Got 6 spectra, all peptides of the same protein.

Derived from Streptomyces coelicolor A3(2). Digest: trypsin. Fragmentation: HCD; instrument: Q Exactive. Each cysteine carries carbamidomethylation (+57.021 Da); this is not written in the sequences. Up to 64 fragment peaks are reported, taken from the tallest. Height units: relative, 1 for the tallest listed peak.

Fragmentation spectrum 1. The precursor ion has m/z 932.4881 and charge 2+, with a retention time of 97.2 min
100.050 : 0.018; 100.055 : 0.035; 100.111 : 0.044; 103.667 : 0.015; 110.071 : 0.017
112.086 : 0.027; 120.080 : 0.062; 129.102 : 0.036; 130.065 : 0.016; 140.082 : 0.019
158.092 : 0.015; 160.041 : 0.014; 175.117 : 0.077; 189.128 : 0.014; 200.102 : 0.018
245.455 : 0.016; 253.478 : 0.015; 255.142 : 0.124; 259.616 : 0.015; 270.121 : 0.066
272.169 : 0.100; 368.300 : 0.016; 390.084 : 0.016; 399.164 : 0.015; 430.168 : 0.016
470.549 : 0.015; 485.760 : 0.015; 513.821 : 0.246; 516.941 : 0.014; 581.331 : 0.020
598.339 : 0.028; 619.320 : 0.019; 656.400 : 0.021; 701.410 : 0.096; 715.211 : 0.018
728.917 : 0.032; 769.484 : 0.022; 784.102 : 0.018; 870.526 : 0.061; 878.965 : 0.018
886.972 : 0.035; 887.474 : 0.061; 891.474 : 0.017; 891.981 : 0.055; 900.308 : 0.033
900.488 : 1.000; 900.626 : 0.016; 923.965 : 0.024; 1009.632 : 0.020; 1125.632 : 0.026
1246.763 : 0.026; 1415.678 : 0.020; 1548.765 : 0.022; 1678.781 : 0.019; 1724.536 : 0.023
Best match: M(ox)WEFLDRTLSLALPR
Confidence: high
Peak assignments: 112.086 = imm R-NH3; 120.080 = imm F; 158.092 = y1-NH3; 175.117 = y1; 255.142 = y2-NH3; 270.121 = b2-CH4SO; 272.169 = y2; 399.164 = b3-CH4SO; 513.821 = y9(2+); 656.400 = y6; 701.410 = y12(2+); 769.484 = y7; 870.526 = y8; 900.488 = precursor-CH4SO(2+); 923.965 = precursor-NH3(2+)

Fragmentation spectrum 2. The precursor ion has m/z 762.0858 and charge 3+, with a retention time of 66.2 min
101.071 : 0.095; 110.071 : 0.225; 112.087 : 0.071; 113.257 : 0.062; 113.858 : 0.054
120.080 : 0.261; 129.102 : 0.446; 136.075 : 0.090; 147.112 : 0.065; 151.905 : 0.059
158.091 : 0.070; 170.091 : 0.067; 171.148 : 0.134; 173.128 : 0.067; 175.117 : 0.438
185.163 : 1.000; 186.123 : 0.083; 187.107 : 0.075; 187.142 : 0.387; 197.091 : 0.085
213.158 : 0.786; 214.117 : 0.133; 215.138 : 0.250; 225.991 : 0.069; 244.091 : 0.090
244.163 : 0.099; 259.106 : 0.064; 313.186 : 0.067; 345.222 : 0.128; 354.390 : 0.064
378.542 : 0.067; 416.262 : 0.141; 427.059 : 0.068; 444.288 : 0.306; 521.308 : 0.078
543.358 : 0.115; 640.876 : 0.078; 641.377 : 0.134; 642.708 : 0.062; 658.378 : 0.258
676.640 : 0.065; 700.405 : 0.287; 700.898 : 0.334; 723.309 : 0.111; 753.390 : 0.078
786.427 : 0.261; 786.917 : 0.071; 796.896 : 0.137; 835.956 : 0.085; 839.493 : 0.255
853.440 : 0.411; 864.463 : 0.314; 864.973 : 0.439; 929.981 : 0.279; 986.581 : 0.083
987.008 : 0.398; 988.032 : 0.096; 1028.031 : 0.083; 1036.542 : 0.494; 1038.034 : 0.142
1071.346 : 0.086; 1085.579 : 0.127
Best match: IVVNMGVGDAARDSKLIEGAIR
Confidence: high
Peak assignments: 112.087 = imm R-NH3; 158.091 = y1-NH3; 175.117 = y1; 185.163 = a2; 186.123 = int VN-CO; 213.158 = b2; 214.117 = int VN; 244.091 = int GDA; 313.186 = int VVN; 416.262 = y4; 658.378 = y6; 700.405 = y13(2+); 753.390 = b8-NH3; 786.427 = y15(2+); 835.956 = y16(2+); 864.463 = y17(2+); 929.981 = y18(2+); 986.581 = y9; 987.008 = y19(2+); 1028.031 = y20-NH3(2+); 1036.542 = y20(2+)

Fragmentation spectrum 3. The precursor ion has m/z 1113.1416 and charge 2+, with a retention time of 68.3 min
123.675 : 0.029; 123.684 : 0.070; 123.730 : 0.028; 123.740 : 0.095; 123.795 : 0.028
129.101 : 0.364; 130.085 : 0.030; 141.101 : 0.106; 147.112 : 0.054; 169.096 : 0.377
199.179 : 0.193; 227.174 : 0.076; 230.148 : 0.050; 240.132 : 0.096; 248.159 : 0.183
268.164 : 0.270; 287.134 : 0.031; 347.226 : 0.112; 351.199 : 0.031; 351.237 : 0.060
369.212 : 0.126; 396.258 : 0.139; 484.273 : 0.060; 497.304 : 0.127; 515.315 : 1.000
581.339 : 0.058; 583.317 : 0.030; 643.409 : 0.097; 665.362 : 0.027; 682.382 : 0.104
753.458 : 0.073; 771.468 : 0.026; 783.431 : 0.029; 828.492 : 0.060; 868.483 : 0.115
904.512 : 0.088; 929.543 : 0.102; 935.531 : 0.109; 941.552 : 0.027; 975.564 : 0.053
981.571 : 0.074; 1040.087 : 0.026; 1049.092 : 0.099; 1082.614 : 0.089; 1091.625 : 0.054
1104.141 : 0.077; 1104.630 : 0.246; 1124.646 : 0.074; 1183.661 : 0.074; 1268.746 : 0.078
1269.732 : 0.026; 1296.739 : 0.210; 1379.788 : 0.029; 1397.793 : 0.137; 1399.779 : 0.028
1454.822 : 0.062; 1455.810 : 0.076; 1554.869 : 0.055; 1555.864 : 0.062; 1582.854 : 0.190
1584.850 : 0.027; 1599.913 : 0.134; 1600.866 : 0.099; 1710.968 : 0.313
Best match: LIEGAIRDLTTITGQKPAVTK
Confidence: high
Peak assignments: 129.101 = y1-H2O; 130.085 = y1-NH3; 141.101 = int PA-CO; 147.112 = y1; 169.096 = int PA; 199.179 = a2; 227.174 = b2; 230.148 = y2-H2O; 248.159 = y2; 268.164 = int PAV; 287.134 = int TGQ; 347.226 = y3; 369.212 = int PAVT; 396.258 = int KPAV; 484.273 = b5; 497.304 = y5-H2O; 515.315 = y5; 643.409 = y6; 753.458 = b7; 771.468 = y7; 783.431 = b15-NH3(2+); 828.492 = y8; 868.483 = b8; 904.512 = b17(2+); 929.543 = y9; 935.531 = y18(2+); 981.571 = b9; 1040.087 = b20(2+); 1082.614 = b10; 1104.141 = precursor-H2O(2+); 1104.630 = precursor-NH3(2+); 1183.661 = b11; 1268.746 = a12; 1296.739 = b12; 1379.788 = b13-H2O; 1397.793 = b13; 1454.822 = b14; 1455.810 = y14-NH3; 1554.869 = a15; 1555.864 = a15 isotope; 1582.854 = b15; 1710.968 = b16

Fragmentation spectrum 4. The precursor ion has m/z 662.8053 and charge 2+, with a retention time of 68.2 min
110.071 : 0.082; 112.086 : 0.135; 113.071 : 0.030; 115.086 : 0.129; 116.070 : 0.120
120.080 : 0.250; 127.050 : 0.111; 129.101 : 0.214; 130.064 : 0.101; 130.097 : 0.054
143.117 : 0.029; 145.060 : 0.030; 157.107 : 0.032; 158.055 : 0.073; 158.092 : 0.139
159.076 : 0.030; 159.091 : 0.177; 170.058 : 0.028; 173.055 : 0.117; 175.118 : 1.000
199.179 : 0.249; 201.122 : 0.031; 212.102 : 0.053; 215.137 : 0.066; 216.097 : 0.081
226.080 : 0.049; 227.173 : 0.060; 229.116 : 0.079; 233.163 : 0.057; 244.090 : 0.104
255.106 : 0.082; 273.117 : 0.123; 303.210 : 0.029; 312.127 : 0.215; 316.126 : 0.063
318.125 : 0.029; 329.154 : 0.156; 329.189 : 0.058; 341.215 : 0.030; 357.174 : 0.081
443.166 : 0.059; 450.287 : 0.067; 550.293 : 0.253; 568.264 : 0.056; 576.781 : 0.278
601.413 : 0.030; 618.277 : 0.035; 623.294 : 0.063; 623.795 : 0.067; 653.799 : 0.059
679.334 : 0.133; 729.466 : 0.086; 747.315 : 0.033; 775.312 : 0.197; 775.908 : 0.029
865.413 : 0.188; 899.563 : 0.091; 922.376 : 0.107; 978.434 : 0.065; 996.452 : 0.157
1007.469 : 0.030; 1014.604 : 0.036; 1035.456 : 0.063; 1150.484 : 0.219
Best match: GDRMWEFLDR
Confidence: high
Peak assignments: 112.086 = imm R-NH3; 120.080 = imm F; 145.060 = a2; 157.107 = y1-H2O; 158.092 = y1-NH3; 159.091 = imm W; 173.055 = b2; 175.118 = y1; 201.122 = int LD-CO; 229.116 = int LD; 273.117 = y2-NH3; 312.127 = b3-NH3; 316.126 = int WE; 318.125 = int MW; 329.154 = b3; 443.166 = b4-NH3; 550.293 = y4; 568.264 = y8-NH3(2+); 576.781 = y8(2+); 653.799 = precursor-H2O(2+); 679.334 = y5; 747.315 = a6; 775.312 = b6; 865.413 = y6; 922.376 = b7; 978.434 = y7-H2O; 996.452 = y7; 1007.469 = a8; 1035.456 = b8; 1150.484 = b9

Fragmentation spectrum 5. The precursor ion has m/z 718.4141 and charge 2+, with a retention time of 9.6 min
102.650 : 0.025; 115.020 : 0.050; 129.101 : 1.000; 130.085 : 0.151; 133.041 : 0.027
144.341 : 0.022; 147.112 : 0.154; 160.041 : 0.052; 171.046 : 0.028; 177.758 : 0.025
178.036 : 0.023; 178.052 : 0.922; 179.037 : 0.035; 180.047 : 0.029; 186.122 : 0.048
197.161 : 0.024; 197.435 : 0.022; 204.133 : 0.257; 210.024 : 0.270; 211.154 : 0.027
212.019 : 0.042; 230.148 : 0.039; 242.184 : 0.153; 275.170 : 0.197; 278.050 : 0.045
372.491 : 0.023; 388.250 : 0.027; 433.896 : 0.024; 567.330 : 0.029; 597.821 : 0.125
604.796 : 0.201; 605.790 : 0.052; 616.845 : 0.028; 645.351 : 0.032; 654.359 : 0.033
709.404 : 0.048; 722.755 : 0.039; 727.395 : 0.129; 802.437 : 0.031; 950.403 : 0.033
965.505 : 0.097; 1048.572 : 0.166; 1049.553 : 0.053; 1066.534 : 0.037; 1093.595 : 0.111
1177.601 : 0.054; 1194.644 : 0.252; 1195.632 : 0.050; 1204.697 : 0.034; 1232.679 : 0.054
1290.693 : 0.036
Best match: LKTKYREEIAGK
Confidence: high
Peak assignments: 129.101 = y1-H2O; 130.085 = y1-NH3; 147.112 = y1; 186.122 = y2-H2O; 204.133 = y2; 242.184 = b2; 275.170 = y3; 388.250 = y4; 597.821 = y10(2+); 616.845 = b10(2+); 645.351 = b11(2+); 709.404 = precursor-H2O(2+); 802.437 = y7; 965.505 = y8; 1048.572 = b8; 1093.595 = y9; 1177.601 = y10-NH3; 1194.644 = y10; 1204.697 = a10; 1232.679 = b10

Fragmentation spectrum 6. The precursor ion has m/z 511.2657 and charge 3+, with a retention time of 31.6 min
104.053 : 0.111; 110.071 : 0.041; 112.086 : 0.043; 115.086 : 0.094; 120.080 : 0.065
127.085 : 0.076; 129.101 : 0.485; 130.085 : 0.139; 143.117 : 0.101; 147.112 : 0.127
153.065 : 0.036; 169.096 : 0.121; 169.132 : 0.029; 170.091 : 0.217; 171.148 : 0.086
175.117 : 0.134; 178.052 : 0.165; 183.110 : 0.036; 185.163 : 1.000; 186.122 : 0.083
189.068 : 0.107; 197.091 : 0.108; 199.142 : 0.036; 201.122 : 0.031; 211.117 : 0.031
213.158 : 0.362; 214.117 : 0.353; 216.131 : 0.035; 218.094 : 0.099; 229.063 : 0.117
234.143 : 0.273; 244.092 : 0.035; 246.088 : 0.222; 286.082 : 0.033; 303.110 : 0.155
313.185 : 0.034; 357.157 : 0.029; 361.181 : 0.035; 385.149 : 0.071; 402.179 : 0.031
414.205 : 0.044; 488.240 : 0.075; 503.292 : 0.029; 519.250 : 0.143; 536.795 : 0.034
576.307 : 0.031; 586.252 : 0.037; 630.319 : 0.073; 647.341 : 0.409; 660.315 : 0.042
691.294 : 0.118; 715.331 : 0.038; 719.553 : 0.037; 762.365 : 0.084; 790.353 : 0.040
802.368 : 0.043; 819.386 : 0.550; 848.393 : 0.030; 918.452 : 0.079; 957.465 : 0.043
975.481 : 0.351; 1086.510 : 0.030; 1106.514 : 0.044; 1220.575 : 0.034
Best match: IVVNMGVGDAARDSK
Confidence: high
Peak assignments: 104.053 = imm M; 112.086 = imm R-NH3; 129.101 = y1-H2O; 130.085 = y1-NH3; 147.112 = y1; 171.148 = int VV-CO; 185.163 = a2; 186.122 = int VN-CO; 189.068 = int MG; 199.142 = int VV; 213.158 = b2; 214.117 = int VN; 216.131 = y2-H2O; 218.094 = int NM-CO; 234.143 = y2; 244.092 = int GDA; 246.088 = int NM; 303.110 = int NMG; 313.185 = int VVN; 402.179 = int VNMG; 414.205 = int DAAR; 488.240 = y10(2+); 576.307 = y5; 630.319 = y6-NH3; 647.341 = y6; 660.315 = y13(2+); 762.365 = y7; 802.368 = y8-NH3; 819.386 = y8; 918.452 = y9; 957.465 = y10-H2O; 975.481 = y10; 1106.514 = y11

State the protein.
Large ribosomal subunit protein uL5 (rplE, Q9L0C8).

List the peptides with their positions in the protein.
LKTKYREEIAGK (9-20), IVVNMGVGDAARDSK (39-53), IVVNMGVGDAARDSKLIEGAIR (39-60), LIEGAIRDLTTITGQKPAVTK (54-74), GDRMWEFLDR (98-107), MWEFLDRTLSLALPR (101-115).

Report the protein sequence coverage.
Sequence coverage: 66/185 residues, 36%.